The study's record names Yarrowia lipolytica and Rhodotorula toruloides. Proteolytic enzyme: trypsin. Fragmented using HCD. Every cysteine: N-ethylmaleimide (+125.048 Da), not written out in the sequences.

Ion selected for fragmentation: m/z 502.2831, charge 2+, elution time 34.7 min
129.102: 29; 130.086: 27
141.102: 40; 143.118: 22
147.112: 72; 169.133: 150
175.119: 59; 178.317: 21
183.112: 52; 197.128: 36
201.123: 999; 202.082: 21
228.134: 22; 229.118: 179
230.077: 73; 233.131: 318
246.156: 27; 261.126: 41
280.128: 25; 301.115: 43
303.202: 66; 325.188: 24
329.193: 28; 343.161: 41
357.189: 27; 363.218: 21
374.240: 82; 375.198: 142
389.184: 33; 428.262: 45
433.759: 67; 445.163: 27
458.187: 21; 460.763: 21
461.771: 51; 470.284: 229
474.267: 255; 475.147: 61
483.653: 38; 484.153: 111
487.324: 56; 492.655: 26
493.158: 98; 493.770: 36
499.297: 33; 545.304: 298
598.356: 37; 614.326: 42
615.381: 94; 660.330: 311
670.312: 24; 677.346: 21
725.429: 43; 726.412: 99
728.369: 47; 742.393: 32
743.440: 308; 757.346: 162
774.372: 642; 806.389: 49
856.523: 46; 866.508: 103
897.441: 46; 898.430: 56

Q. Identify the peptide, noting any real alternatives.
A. M[Oxidation]IQQLAGVK (confidence 99%)

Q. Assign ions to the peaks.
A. 129.10 y1-18; 130.09 y1-17; 147.11 y1; 197.13 b2-64; 228.13 internal AGV; 233.13 a2; 261.13 b2; 303.20 y3; 325.19 b3-64; 374.24 y4; 389.18 b3; 470.28 prec-64^2; 487.32 y5; 493.77 prec-17^2; 598.36 y6-17; 615.38 y6; 726.41 y7-17; 743.44 y7; 856.52 y8

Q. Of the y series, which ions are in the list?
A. y1, y3, y4, y5, y6, y7 and y8.

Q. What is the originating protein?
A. Coatomer subunit gamma (Rt10032_c05g2414, A0A511KDE5, Rhodotorula toruloides), residues 227 to 235 (other genes whose proteins hold it: 2).